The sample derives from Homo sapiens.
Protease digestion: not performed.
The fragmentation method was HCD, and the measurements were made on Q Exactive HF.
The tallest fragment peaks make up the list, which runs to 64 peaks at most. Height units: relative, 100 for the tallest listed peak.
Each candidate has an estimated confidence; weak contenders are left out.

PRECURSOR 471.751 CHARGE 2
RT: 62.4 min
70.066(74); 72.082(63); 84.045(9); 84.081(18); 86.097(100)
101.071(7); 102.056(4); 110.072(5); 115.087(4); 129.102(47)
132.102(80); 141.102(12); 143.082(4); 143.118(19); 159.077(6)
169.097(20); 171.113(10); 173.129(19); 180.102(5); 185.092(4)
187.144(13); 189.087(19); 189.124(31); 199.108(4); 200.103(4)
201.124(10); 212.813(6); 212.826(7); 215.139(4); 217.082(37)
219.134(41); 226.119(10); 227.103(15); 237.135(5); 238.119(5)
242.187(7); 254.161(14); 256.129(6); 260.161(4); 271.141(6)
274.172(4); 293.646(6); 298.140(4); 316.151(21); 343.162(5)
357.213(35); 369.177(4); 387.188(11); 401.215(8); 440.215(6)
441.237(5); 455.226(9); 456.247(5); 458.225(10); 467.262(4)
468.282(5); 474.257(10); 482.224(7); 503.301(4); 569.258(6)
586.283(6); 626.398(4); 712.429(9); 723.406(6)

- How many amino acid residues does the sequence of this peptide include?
  Its length is 10 residues.

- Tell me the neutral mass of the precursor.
  941.487 Da [(m/z − 1.00728) × 2].

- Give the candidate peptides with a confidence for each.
  SEVAAQPAGL, probability 99%

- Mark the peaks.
  immonium P 70.066; immonium V 72.082; immonium E-18 84.045; immonium L/I 86.097; immonium Q 101.071; immonium E 102.056; AA-28 internal 115.087; y1 132.102; PA-28 internal 141.102; AA internal 143.082; PA internal 169.097; y2-18 171.113; a2 189.087; y2 189.124; AQ internal 200.103; b2 217.082; QP internal 226.119; y3 260.161; AAQ internal 271.141; b3-18 298.140; b3 316.151; y4 357.213; b4-18 369.177; b4 387.188; b5-18 440.215; b5 458.225; b6-17 569.258; b6 586.283

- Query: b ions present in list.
  b2, b3, b4, b5 and b6.

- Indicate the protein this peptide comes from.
  Lysine-specific histone demethylase 1A (KDM1A, O60341), residues 35 to 44.